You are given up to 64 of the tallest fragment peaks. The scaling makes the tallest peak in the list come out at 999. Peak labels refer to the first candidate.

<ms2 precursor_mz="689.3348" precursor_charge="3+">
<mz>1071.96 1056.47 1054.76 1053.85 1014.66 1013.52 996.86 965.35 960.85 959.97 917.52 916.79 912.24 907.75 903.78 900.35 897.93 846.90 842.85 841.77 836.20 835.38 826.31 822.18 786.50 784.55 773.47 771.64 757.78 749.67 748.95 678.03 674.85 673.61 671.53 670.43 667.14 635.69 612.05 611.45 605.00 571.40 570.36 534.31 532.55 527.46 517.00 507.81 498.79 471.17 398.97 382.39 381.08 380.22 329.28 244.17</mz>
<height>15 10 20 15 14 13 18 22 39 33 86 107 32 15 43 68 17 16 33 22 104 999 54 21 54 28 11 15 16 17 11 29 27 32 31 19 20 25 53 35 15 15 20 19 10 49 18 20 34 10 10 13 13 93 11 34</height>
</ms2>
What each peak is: 244.17 [y2], 380.22 [b3-H2O], 381.08 [b3-H2O iso1], 784.55 [y7], 786.50 [y15++], 835.38 [y16++], 912.24 [b17++], 916.79 [y17++], 959.97 [y18++]
Candidate peptides:
#1 FSM[+31.9898]PGFKGEGPDVDVNLPK (confidence 85%)
#2 other (confidence 15%)
Calculated mass: 2064.9826 Da; Mass error: -0.0 ppm; Protein match: Neuroblast differentiation-associated protein AHNAK (AHNAK, Q09666); Organism: Homo sapiens; Measured neutral mass: 2064.983 Da; Order not fixed by the main ion series: G5-D12, V13-L17, P18-K19

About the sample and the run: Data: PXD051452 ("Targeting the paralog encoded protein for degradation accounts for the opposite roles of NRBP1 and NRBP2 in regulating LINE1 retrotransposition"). The biological material was derived from Homo sapiens. Experimental condition: strain: MCF-7; material: cells; extract: immunoprecipitate, in-gel trypsin digest. Cleavage enzyme: trypsin. Fragments were measured at unit resolution, so match them within 0.5 m/z.